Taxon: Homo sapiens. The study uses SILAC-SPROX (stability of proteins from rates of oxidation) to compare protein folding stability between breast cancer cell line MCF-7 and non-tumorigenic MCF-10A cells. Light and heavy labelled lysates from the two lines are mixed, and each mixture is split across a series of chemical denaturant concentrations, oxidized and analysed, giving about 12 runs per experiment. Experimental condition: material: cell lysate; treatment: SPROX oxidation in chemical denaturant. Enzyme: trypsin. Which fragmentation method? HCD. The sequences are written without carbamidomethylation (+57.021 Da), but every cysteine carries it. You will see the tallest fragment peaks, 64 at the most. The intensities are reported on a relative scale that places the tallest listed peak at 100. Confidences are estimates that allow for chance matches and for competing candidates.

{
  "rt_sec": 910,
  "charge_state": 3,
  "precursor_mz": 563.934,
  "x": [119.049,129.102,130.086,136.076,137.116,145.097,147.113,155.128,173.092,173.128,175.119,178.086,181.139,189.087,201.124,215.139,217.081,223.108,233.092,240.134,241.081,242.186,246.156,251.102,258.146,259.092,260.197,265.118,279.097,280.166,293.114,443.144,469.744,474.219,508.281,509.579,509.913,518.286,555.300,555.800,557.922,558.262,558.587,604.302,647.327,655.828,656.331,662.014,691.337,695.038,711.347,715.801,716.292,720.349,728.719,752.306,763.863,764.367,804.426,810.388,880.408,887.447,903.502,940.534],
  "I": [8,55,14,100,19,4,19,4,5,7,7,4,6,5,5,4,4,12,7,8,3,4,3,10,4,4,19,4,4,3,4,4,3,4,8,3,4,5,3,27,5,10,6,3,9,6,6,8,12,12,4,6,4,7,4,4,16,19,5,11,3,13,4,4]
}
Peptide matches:
#1 YSEKEDKYEEEIK, moderate
#2 YSQ[+0.9840]KEDKYEEEIK, very low
Observed mass: 1688.780 Da
Ions assigned for the first candidate: 147.11 [y1] | 260.20 [y2] | 518.29 [y4] | 647.33 [y5] | 810.39 [y6] | 469.74 [y7^2+] | 655.83 [y10^2+] | 720.35 [y11^2+] | 763.86 [y12^2+] | 509.58 [y12^3+] | 251.10 [b2] | 752.31 [b6] | 880.41 [b7] | 715.80 [b11^2+] | 129.10 [y1-H2O] | 130.09 [y1-NH3] | 242.19 [y2-H2O] | 711.35 [y11-H2O^2+] | 233.09 [b2-H2O] | 223.11 [a2] | 558.26 [p-NH3^3+] | 189.09 [int(SE-CO)] | 217.08 [int(SE)] | 240.13 [int(EK-H2O)] | 241.08 [int(EE-H2O)] | 258.15 [int(EK)] | 259.09 [int(EE)] | 265.12 [int(YE-CO)] | 293.11 [int(YE)] | 474.22 [int(SEKE)] | 136.08 [imm(Y)] | 509.91 [y12^3+ isotope] | 656.33 [y10^2+ isotope] | 764.37 [y12^2+ isotope]